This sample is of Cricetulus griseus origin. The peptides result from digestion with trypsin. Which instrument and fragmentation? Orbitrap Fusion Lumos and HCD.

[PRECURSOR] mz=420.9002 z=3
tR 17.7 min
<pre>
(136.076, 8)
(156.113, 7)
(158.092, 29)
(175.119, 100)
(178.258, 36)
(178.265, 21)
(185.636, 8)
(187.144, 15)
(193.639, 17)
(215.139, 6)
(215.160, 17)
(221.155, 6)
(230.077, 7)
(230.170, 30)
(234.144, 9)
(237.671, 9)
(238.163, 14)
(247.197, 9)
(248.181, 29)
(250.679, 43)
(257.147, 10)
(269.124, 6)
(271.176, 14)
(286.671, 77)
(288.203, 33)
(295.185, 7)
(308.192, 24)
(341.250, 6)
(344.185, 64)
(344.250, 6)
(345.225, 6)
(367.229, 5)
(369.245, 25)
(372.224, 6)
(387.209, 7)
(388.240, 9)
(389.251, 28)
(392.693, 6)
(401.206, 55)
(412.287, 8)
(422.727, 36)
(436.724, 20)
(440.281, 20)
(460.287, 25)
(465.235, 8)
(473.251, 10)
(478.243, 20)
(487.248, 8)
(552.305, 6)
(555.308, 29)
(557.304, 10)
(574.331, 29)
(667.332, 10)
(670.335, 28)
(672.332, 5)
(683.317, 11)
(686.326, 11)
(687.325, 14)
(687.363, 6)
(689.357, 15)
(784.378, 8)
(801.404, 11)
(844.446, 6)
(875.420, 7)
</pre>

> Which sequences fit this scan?
  (tmt)-RADDNATIR: 99%

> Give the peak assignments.
175.119 y1
286.671 b3²⁺
344.185 b4²⁺
401.206 b5²⁺
288.203 y2
230.170 intact tag
158.092 y1-NH3
555.308 b3-NH3
574.331 y5
389.251 y3
670.335 b4-NH3
460.287 y4
440.281 b2-NH3
436.724 b6²⁺
478.243 b7-H2O²⁺
193.639 b1²⁺
187.144 internal TI-CO
689.357 y6
271.176 y2-NH3
801.404 b5
557.304 y5-NH3
784.378 b5-NH3
487.248 b7²⁺
875.420 y8
230.077 internal DN
372.224 y3-NH3
392.693 b5-NH3²⁺
687.363 b4
215.139 internal TI
672.332 y6-NH3

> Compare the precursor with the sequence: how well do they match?
The computed m/z is 420.9001; the error is therefore +0.2 ppm.

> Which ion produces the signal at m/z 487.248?
Ion: b7²⁺. m/z: 487.248. Corresponds to the first 7 residues (RADDNAT), charge 2+.